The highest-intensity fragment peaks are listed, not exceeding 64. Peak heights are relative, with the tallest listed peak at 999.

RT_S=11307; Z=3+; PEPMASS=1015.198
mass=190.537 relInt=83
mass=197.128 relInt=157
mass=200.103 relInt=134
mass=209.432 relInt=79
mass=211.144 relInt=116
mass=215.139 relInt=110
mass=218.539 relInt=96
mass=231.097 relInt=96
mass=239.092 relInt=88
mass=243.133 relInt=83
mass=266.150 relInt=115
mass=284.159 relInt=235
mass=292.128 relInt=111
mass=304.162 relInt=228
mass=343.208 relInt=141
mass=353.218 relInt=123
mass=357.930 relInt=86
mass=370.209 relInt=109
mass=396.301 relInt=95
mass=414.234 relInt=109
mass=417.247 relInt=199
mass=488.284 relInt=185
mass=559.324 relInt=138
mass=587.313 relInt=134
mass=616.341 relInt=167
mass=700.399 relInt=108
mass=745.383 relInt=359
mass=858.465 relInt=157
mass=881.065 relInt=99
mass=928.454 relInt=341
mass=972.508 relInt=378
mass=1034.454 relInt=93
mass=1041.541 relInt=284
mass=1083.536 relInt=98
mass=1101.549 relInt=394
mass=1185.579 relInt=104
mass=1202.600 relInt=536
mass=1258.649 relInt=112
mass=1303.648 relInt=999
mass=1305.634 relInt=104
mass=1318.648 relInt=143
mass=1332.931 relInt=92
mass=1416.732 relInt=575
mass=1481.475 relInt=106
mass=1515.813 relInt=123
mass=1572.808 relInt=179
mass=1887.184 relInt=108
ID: GIAQVGMEAAIPVSFGVLTTENLEQAIER [99%]
Mods: none | Molecular formula: C133H219N35O44S | From protein: 6,7-dimethyl-8-ribityllumazine synthase (ribH, Q8KAW4) | Taxon: Chlorobaculum tepidum | Order taken from the database: G1-Q4, V5-A10, P12-F15, E28-R29
Peaks accounted for: [(1303.648, "y11"), (1416.732, "y12"), (1202.600, "y10"), (1101.549, "y9"), (972.508, "y8"), (745.383, "y6"), (928.454, "b10"), (1041.541, "b11"), (284.159, "int. PVS"), (304.162, "y2"), (417.247, "y3"), (488.284, "y4"), (1572.808, "y14"), (616.341, "y5"), (197.128, "int. PV"), (858.465, "y7"), (200.103, "int. AQ"), (353.218, "int. AAIP"), (1515.813, "y13"), (211.144, "int. IP"), (266.150, "int. PVS-H2O"), (292.128, "int. SFG"), (215.139, "int. LT"), (370.209, "b4"), (1185.579, "y10-NH3"), (1083.536, "y9-H2O"), (231.097, "int. TE"), (243.133, "int. LE")]

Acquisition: Sample origin: Chlorobaculum tepidum TLS. Recorded for this sample: material: whole cell lysate; time: 40 hours post incubation. Enzyme: trypsin. Fragmentation technique: HCD.